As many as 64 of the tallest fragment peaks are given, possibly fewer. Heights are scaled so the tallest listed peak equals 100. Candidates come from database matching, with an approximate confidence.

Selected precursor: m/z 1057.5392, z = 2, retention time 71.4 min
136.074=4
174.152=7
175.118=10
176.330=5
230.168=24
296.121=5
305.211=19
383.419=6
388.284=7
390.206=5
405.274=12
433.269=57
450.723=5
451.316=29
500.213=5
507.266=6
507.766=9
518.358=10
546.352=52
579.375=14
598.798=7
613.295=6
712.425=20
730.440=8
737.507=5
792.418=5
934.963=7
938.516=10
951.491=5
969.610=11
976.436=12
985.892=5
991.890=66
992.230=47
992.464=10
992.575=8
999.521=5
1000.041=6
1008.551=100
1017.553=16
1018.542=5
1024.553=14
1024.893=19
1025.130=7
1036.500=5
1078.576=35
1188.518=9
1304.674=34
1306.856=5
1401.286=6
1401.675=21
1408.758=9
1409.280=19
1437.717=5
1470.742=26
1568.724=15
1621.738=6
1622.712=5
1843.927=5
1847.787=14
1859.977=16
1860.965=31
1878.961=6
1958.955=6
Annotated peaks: 451.316 (y1); 579.375 (y2); 1078.576 (y6); 1304.674 (y8); 1568.724 (y10); 433.269 (b1); 546.352 (b2); 1036.500 (b6); 1470.742 (y10-H3PO4); 792.418 (y11-H3PO4(2+)); 712.425 (b4-H3PO4); 938.516 (b6-H3PO4); 1437.717 (b10-H3PO4); 405.274 (a1); 518.358 (a2); 1008.551 (precursor-H3PO4(2+)); 500.213 (int(PC[+57.0215]EI)); 305.211 (intact tag)
Suggested sequence: [+304.2071]-QLPS[+79.9663]PEPC[+57.0215]EIQK[+304.2071]
Confidence: almost certain, 99%
PTMs: a TMTpro tag on the N-terminus, phosphorylation on S4, carbamidomethylation on C8 and a TMTpro tag on K12
Error: -6.5 ppm
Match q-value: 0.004
From protein: Deubiquitinase MYSM1 (MYSM1, Q5VVJ2)
Protein's organism: Homo sapiens
Neutral mass: 2113.064 Da

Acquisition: The study's record names Homo sapiens and Bos taurus. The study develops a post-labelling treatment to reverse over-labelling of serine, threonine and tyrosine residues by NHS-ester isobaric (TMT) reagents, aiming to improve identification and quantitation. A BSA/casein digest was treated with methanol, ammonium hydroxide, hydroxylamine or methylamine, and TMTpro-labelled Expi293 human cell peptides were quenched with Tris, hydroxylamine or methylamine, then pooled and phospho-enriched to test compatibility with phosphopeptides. The protease here was trypsin. The instrument in this experiment was Orbitrap Ascend; ions were fragmented by HCD.